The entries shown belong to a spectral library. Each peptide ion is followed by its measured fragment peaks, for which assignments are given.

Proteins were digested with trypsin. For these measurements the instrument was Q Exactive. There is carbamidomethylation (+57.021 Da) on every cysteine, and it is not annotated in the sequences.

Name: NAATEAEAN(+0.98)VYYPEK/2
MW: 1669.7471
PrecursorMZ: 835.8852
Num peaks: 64
129.1021 15 y1-H2O
130.0865 6 y1-NH3
136.0618 5
136.0759 12 imm. Y
141.0663 7
147.1131 22 y1
155.0813 5 internal AT-H2O
158.0922 20 a2
169.0609 6 b2-NH3
173.0922 5 internal AT
186.0876 48 b2
198.0880 5
199.1082 5 internal PE-CO
214.1184 3
227.1028 12 internal PE
231.0986 6 internal TE
240.0982 8 b3-NH3
257.1242 17 b3
258.1456 6 y2-H2O
268.9653 3
284.1237 6 internal ATE-H2O
302.1348 4 internal ATE
313.5744 3
340.1611 7 b4-H2O
341.1454 4 b4-NH3
353.4157 3
358.1743 4 b4
364.1512 3
373.2081 100 y3
388.1827 6
388.2274 9
388.2628 13
388.2907 9
391.2347 10
393.2395 7
419.0628 3
459.2263 3
484.2065 5
486.2201 3
487.2506 3
536.2720 44 y4
687.3430 6
699.3362 20 y5
736.4160 3
762.3788 5
783.4685 13
798.4050 10 y6
811.0993 4
813.9111 4
884.4507 6
897.3761 4
913.4285 7 y7
929.1947 3
984.4684 23 y8
1013.4649 22
1071.0125 4
1113.5094 13 y9
1138.4688 4
1184.5500 19 y10
1414.6354 25 y12
1552.6487 17
1553.0519 30
1593.2700 5
3103.5098 32
Chance of being right: 99%

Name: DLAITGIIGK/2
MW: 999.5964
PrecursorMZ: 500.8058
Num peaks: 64
70.0654 3
72.0815 13
74.0607 5 imm. T
84.0452 8
84.0812 3 imm. K-NH3
86.0971 100 imm. L/I
101.0716 6
102.0555 13
120.0809 5
129.1024 3 y1-H2O
147.1126 2 y1
157.1338 3 internal LA-CO
159.0765 3 internal TG
171.1128 3 internal GI
183.1130 5
185.1283 2 internal LA
187.1442 49 internal IT-CO
197.1285 2 internal IT-H2O
201.1233 30 a2
204.1345 5 y2
213.0872 4
215.1389 17 internal IT
229.1185 16 b2
231.0975 5
233.1246 2
244.1658 2 y5++
272.1602 5 a3
273.1191 9
285.2280 2
286.1759 5 y6-NH3++
300.1554 7 b3
311.1709 2
317.2185 8 y3
326.1457 2
343.1978 4 internal AITG
344.1562 10
368.1929 2
369.1771 2
371.1553 6
372.1882 3
385.2441 3 internal ITGI
398.2026 2
412.2196 3
415.2303 2
427.1933 5
428.2870 2
438.1981 2
443.2247 3
447.2552 4
455.2237 3
456.2815 3
487.3242 3 y5
526.2611 8
540.2778 8
544.2727 3
555.3608 2
558.2887 8
588.3717 10 y6
639.3469 3
655.3055 2
657.3564 3
701.4554 6 y7
740.3942 3
772.4928 8 y8
Chance of being right: 99%